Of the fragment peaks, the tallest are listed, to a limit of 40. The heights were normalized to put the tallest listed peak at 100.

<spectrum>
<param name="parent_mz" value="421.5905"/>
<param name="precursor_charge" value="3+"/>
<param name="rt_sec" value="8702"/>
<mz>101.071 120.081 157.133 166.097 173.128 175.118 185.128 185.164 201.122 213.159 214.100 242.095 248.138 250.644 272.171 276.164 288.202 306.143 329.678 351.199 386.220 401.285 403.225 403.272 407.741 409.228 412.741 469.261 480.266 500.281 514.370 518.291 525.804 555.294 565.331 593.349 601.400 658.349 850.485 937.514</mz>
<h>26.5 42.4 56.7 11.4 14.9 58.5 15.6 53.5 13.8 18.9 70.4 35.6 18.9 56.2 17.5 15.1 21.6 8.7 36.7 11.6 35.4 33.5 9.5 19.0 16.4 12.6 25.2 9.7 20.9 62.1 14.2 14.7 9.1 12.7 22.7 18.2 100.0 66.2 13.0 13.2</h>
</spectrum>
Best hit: LVLSGSLLAHPR [0.99]
Modified residues: none
Molecular formula: C57H99N17O15
Precursor mass error: -0.8 ppm
Explained intensity: 22%
Cleavages seen: 8 of 11
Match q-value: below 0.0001
Order not shown by the fragments: L1-V2, G5-L7
Interpreted peaks:
* 175.12 = y1 +R
* 272.17 = y2 +P
* 409.23 = y3 +H
* 480.27 = y4 +A
* 593.35 = y5 +L
* 850.49 = y8 +GSL
* 937.51 = y9 +S
* 469.26 = y9++
* 525.80 = y10++ +L
* 213.16 = b2 +LV
* 185.16 = a2

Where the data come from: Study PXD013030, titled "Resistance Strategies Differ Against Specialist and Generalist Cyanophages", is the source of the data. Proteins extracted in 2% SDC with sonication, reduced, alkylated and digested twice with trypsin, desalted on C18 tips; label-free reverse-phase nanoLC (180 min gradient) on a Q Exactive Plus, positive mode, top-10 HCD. The protein sample was treated with trypsin for digestion. Precursor fragmentation: HCD.